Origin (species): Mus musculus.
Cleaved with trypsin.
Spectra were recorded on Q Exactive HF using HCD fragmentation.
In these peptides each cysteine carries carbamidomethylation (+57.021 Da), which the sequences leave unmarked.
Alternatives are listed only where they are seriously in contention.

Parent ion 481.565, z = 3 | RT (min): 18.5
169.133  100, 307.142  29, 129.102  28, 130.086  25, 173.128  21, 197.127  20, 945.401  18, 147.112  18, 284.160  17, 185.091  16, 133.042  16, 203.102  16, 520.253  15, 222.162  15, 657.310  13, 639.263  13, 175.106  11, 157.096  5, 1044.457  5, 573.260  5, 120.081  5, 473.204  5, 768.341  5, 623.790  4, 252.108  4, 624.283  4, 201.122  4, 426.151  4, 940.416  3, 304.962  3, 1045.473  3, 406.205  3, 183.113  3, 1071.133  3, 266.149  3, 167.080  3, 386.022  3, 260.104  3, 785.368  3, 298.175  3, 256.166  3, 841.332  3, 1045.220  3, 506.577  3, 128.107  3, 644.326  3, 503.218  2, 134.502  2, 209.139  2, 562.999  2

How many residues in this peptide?
Number of residues: 12.

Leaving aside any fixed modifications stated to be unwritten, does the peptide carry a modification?
None to report.

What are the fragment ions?
147.112 is y1, 307.142 is y2, 406.205 is y3, 520.253 is y4, 657.310 is y5, 785.368 is y6, 945.401 is y7, 473.204 is y7^2+, 1044.457 is y8, 573.260 is y9^2+, 623.790 is y10^2+, 197.127 is b2, 298.175 is b3, 129.102 is y1-18, 130.086 is y1-17, 768.341 is y6-17, 169.133 is a2, 173.128 is int(VT-28), 175.106 is int(TT-28), 183.113 is int(VT-18), 185.091 is int(TT-18), 201.122 is int(VT), 203.102 is int(TT), 252.108 is int(HN), 260.104 is int(VC), 426.151 is int(CQH), 133.042 is immonium C(cam)

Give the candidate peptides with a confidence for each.
PVTTVCQHNVCK (99%)

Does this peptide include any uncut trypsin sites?
No missed cleavages.

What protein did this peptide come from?
E3 ubiquitin-protein ligase UHRF1 (Uhrf1, Q8VDF2), residues 723 to 734.